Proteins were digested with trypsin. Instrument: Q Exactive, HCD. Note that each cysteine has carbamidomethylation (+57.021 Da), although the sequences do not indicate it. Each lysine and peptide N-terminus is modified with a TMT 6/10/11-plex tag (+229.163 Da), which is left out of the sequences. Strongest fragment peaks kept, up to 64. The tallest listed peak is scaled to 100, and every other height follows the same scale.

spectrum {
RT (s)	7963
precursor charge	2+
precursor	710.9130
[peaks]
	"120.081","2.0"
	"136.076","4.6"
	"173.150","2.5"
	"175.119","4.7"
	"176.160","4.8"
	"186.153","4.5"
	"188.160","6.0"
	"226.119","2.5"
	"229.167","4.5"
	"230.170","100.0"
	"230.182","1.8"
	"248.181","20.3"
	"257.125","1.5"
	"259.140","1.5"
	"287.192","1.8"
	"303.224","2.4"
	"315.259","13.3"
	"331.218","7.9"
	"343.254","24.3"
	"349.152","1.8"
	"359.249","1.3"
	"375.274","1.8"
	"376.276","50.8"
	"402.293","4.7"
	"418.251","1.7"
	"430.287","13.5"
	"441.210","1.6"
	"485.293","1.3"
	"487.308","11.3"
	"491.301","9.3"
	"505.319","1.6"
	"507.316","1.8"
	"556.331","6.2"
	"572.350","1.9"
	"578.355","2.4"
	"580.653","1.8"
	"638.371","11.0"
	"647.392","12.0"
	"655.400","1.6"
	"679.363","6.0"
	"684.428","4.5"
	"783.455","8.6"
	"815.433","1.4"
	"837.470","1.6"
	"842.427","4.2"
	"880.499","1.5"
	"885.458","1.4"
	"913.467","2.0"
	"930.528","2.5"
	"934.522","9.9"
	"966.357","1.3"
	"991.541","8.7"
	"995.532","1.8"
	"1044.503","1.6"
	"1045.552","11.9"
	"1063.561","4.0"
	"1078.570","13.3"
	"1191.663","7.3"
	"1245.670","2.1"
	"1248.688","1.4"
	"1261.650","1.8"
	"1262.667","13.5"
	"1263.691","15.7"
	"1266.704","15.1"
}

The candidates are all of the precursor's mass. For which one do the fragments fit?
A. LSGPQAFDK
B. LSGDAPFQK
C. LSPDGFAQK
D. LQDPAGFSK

Answer: A, LSGPQAFDK. Matches among the b and y ions: 13 for A, 8 for B, 6 for C and 5 for D.

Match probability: 0.99
Assignments: 376.276 = y1, 491.301 = y2, 638.371 = y3, 837.470 = y5, 934.522 = y6, 991.541 = y7, 1078.570 = y8, 343.254 = b1, 430.287 = b2, 487.308 = b3, 783.455 = b6, 930.528 = b7, 1045.552 = b8, 359.249 = y1-NH3, 315.259 = a1, 402.293 = a2, 226.119 = int(PQ), 120.081 = F immonium, 230.170 = intact tag